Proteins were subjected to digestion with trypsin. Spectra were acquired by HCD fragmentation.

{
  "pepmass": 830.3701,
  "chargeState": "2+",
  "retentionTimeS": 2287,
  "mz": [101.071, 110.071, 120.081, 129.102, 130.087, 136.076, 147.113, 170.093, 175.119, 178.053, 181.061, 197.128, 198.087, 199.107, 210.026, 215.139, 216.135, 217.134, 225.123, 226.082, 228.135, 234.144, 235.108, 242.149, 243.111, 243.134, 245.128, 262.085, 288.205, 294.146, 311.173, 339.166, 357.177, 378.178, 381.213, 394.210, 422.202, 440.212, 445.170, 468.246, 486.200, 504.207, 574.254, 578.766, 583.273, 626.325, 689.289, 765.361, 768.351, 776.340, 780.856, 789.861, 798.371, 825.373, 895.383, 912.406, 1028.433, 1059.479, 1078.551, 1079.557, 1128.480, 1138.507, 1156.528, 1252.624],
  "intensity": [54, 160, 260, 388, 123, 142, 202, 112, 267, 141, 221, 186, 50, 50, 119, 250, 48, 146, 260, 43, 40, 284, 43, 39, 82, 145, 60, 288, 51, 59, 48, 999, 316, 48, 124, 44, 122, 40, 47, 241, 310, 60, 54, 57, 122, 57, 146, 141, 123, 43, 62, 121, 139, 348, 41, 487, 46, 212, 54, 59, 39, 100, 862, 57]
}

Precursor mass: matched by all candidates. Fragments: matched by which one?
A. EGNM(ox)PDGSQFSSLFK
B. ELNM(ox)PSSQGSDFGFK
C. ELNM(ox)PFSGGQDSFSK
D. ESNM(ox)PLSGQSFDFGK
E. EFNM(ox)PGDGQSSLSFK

ELNM(ox)PFSGGQDSFSK, choice C. Looking at matched b and y ions, we get 1 for A, 7 for B, 14 for C, 1 for D and 2 for E.

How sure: 99%
Matched peaks: imm(Q) (101.07) | imm(F) (120.08) | y1-18 (129.10) | y1-17 (130.09) | y1 (147.11) | a2 (215.14) | y2-18 (216.14) | int PF-28 (217.13) | b2-18 (225.12) | int LN (228.14) | y2 (234.14) | int FS (235.11) | int GGQ (243.11) | b2 (243.13) | int PF (245.13) | int NM(ox) (262.09) | b3-18 (339.17) | b3 (357.18) | y3 (381.21) | b4-64 (440.21) | y4 (468.25) | b4-18 (486.20) | b4 (504.21) | y11^2 (578.77) | y5 (583.27) | y7 (768.35) | parent-64^2 (798.37) | y8 (825.37) | y9-17 (895.38) | y9 (912.41) | y10 (1059.48) | y11-18 (1138.51) | y11 (1156.53)